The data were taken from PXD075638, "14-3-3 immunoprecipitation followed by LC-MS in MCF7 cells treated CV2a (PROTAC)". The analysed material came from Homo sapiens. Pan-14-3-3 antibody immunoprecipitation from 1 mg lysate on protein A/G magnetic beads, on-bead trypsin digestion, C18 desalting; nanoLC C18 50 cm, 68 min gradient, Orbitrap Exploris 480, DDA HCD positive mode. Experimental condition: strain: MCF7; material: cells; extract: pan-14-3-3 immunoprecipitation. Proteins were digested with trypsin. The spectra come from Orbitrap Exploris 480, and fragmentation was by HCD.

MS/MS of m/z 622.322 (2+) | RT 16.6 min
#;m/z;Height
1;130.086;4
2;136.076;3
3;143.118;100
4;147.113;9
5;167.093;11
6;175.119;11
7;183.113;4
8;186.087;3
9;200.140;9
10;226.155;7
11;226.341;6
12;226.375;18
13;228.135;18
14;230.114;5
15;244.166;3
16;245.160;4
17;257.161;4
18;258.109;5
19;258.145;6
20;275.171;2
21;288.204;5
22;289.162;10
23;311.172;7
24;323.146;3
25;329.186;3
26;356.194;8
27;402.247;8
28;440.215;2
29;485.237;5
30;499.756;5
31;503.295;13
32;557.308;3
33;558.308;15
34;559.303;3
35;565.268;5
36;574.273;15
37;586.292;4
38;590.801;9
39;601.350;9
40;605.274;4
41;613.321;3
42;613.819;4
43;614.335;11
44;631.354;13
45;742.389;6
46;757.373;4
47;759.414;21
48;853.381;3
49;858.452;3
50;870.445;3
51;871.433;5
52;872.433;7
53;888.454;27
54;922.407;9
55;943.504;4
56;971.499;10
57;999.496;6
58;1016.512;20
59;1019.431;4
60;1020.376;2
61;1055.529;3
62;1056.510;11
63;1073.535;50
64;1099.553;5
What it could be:
1) (+57.02)-LGQEQQTLNR (0.80)
Neutral mass: 1242.629 Da
Ions assigned:
- a1, 143.118
- y1, 175.119
- internal-GQ, 186.087
- a2, 200.140
- b2, 228.135
- internal-QT, 230.114
- internal-QE, 258.109
- y2, 289.162
- b3, 356.194
- y3, 402.247
- b4, 485.237
- y8-18^2, 499.756
- y4, 503.295
- prec-18^2, 613.321
- prec-18^2+i, 613.819
- y5, 631.354
- y6-17, 742.389
- y6, 759.414
- y7-18, 870.445
- y7-17, 871.433
- y7, 888.454
- y8-17, 999.496
- y8, 1016.512
- y9-18, 1055.529
- y9-17, 1056.510
- y9, 1073.535